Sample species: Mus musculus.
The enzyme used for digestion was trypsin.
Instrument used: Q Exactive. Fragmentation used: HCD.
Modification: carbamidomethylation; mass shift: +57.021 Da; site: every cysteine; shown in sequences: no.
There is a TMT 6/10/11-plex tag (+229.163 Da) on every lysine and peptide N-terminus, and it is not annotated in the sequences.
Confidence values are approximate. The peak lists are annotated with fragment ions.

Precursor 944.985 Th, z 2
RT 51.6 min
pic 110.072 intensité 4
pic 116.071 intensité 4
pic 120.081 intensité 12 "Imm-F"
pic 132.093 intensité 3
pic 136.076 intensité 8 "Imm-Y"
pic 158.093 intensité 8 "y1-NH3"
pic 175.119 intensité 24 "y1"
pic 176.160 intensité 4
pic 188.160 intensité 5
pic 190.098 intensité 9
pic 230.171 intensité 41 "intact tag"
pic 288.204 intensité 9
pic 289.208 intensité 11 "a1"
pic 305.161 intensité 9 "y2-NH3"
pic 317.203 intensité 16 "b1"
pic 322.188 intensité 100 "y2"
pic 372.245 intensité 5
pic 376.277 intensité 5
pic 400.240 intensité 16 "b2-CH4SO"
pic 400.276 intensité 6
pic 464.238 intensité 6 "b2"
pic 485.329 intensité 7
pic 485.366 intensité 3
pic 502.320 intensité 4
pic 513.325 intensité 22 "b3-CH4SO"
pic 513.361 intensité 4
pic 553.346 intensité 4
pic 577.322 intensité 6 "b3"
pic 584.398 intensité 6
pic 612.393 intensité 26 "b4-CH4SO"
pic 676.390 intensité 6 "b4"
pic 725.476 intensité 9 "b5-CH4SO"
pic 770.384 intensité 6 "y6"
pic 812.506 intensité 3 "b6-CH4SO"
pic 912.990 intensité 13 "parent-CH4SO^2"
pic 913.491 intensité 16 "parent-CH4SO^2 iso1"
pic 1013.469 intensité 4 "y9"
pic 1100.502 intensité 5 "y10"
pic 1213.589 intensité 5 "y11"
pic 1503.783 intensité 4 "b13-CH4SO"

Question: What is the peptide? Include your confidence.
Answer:
#1 SM[+15.9949]LVISGGEGYIDFR 99%